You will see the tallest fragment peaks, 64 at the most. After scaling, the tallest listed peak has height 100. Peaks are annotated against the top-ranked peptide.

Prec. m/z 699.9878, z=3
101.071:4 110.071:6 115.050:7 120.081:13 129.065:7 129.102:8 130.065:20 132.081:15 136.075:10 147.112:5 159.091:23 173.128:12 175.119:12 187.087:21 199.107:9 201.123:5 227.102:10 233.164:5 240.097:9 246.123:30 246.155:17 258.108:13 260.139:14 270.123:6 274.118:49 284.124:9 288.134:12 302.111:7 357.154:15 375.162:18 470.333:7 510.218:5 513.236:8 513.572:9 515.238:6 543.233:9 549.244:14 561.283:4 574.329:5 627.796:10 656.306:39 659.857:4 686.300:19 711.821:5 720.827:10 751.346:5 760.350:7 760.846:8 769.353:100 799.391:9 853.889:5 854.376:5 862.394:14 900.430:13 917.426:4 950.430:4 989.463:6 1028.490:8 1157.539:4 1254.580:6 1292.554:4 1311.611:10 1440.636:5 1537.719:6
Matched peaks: 175.119 is y1 +R, 246.155 is y2 +A, 549.244 is y4 +C(pam)E, 686.300 is y5 +H, 799.391 is y6 +L, 900.430 is y7 +T, 1028.490 is y8 +Q, 1157.539 is y9 +E, 1254.580 is y10 +P, 627.796 is y10++, 1311.611 is y11 +G, 656.306 is y11++, 1440.636 is y12 +E, 720.827 is y12++, 1537.719 is y13 +P, 769.353 is y13++, 274.118 is b2 +SW, 375.162 is b3 +T, 711.821 is y12-H2O++, 760.350 is y13-H2O++, 760.846 is y13-NH3++, 357.154 is b3-H2O, 543.233 is b4-H2O, 246.123 is a2, 199.107 is internal PE-CO, 227.102 is internal PE, 240.097 is internal EQ-H2O, 258.108 is internal EQ, 260.139 is internal WT-CO, 270.123 is internal WT-H2O, 284.124 is internal PEG, 288.134 is internal WT, 510.218 is internal PEGPE, 101.071 is immonium Q, 110.071 is immonium H, 159.091 is immonium W
Rank 1: SWTWPEGPEQTLHC(pam)EAR
ID confidence: likely

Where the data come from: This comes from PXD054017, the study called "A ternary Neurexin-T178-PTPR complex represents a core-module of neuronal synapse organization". Organisms in this study: Mus musculus and Rattus norvegicus. Recorded for this sample: material: brain membrane fraction; treatment: none (input membranes); method: Q Exactive HF-X, HCD top25. Digestion protease: trypsin. The fragmentation method was HCD.